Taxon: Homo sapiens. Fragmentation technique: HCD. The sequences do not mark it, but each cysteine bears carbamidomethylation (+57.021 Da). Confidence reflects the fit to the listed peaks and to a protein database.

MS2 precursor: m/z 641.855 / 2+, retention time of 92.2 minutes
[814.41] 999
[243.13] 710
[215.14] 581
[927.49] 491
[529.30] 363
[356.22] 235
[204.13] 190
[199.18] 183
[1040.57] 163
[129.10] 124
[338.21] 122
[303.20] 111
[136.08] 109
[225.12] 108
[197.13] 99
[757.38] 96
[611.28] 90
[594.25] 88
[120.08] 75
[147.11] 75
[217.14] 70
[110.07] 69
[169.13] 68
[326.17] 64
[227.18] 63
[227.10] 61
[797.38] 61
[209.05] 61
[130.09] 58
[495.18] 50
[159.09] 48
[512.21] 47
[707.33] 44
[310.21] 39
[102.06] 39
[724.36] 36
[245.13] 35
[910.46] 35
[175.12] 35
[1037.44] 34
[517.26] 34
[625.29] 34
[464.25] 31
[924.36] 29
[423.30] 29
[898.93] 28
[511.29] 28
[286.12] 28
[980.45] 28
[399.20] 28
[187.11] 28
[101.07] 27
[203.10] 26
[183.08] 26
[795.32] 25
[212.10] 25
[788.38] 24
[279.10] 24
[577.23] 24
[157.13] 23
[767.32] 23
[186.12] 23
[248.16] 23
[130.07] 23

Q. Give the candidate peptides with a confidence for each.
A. ELLIGNNPEVGK
Estimated confidence: confident, 99%

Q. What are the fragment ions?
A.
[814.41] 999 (y8)
[243.13] 710 (b2)
[215.14] 581 (a2)
[927.49] 491 (y9)
[529.30] 363 (y5)
[356.22] 235 (b3)
[204.13] 190 (y2)
[199.18] 183 (int(LL-CO))
[1040.57] 163 (y10)
[129.10] 124 (y1-H2O)
[338.21] 122 (b3-H2O)
[303.20] 111 (y3)
[136.08] 109 (?)
[225.12] 108 (b2-H2O)
[197.13] 99 (?)
[757.38] 96 (y7)
[611.28] 90 (?)
[594.25] 88 (?)
[120.08] 75 (?)
[147.11] 75 (y1)
[217.14] 70 (?)
[110.07] 69 (?)
[169.13] 68 (?)
[326.17] 64 (int(PEV))
[227.18] 63 (int(LL))
[227.10] 61 (int(PE))
[797.38] 61 (y8-NH3)
[209.05] 61 (?)
[130.09] 58 (y1-NH3)
[495.18] 50 (?)
[159.09] 48 (?)
[512.21] 47 (?)
[707.33] 44 (?)
[310.21] 39 (?)
[102.06] 39 (a1)
[724.36] 36 (?)
[245.13] 35 (?)
[910.46] 35 (y9-NH3)
[175.12] 35 (?)
[1037.44] 34 (?)
[517.26] 34 (?)
[625.29] 34 (?)
[464.25] 31 (y9++)
[924.36] 29 (?)
[423.30] 29 (?)
[898.93] 28 (?)
[511.29] 28 (y5-H2O)
[286.12] 28 (int(GNN))
[980.45] 28 (?)
[399.20] 28 (int(IGNN))
[187.11] 28 (y2-NH3)
[101.07] 27 (?)
[203.10] 26 (?)
[183.08] 26 (?)
[795.32] 25 (?)
[212.10] 25 (int(NP))
[788.38] 24 (?)
[279.10] 24 (?)
[577.23] 24 (?)
[157.13] 23 (?)
[767.32] 23 (?)
[186.12] 23 (y2-H2O)
[248.16] 23 (?)
[130.07] 23 (?)

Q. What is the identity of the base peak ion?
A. The peak at m/z 814.41 is assigned to y8, which represents the last 8 residues (GNNPEVGK), charge 1+.

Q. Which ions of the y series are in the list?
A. y1, y2, y3, y5, y7, y8, y9 and y10.